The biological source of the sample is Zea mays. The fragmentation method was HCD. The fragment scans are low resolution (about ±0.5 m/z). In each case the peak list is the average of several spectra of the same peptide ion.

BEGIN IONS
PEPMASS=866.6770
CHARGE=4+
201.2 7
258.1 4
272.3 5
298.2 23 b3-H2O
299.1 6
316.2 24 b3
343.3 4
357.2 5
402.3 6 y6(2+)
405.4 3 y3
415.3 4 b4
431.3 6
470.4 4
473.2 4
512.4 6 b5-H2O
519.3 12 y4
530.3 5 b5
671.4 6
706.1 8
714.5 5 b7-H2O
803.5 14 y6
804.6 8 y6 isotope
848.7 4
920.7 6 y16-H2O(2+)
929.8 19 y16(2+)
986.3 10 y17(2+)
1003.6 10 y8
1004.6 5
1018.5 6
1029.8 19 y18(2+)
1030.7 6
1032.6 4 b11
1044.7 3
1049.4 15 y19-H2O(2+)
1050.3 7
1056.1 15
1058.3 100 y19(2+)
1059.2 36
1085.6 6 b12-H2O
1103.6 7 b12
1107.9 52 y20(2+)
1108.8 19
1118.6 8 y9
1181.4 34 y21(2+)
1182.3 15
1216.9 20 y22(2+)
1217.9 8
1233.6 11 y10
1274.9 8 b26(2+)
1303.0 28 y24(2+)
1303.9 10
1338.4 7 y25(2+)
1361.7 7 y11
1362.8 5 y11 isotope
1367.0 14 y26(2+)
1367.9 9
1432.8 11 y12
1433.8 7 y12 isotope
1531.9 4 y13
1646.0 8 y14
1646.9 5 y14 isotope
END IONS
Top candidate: VDTVDTTGAGDAFVGSLLVNVAKDDSIFHNEEK
Estimated confidence: 0.99
Molecular formula: C150H235N39O55 | Matched intensity: 73% | Source protein: Fructokinase-2 (FRK2, Q6XZ78) | Position in protein: 264-296 | Protein's organism: Zea mays